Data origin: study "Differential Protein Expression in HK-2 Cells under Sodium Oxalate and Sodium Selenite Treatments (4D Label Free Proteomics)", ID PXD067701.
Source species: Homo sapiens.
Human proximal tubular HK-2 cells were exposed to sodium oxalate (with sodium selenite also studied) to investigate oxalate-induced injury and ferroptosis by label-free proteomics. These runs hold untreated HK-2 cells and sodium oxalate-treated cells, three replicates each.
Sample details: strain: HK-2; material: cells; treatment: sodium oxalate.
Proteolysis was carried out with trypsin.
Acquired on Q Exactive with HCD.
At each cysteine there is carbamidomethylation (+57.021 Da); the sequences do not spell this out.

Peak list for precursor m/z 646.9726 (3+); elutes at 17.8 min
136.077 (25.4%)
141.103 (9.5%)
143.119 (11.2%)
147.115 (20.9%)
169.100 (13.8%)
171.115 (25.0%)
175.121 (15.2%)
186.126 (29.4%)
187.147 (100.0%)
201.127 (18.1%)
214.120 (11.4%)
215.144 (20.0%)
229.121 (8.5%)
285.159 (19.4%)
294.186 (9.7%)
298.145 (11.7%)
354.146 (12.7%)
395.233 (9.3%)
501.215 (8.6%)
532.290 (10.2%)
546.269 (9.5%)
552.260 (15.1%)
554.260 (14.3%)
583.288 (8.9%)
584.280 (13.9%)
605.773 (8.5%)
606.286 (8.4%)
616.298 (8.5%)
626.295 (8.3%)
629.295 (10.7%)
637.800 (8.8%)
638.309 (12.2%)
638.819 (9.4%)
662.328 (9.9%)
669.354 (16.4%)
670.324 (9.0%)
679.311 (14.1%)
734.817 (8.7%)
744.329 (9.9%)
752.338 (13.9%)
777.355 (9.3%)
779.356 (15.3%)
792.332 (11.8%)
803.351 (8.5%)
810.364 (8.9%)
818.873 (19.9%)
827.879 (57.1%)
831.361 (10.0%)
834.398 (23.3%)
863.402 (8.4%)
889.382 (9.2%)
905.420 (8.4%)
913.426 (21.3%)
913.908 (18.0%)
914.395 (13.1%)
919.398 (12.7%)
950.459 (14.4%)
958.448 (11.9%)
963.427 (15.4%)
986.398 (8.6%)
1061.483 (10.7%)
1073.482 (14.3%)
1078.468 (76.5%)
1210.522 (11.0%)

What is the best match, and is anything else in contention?
  LGNPAEFHDSSDHHTFK	almost certain

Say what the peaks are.
- 147.115: y1
- 294.186: y2
- 395.233: y3
- 532.290: y4
- 669.354: y5
- 958.448: y8
- 1073.482: y9
- 1210.522: y10
- 605.773: y10++
- 679.311: y11++
- 779.356: y13++
- 827.879: y14++
- 913.426: y16++
- 171.115: b2
- 285.159: b3
- 734.817: y12-H2O++
- 818.873: y14-H2O++
- 963.427: b9-H2O
- 143.119: a2
- 298.145: internal PAE

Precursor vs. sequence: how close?
The calculated m/z comes out at 646.9625, for an error of +15.6 ppm.

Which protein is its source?
Reticulocalbin-1 (RCN1, Q15293), residues 149 to 165.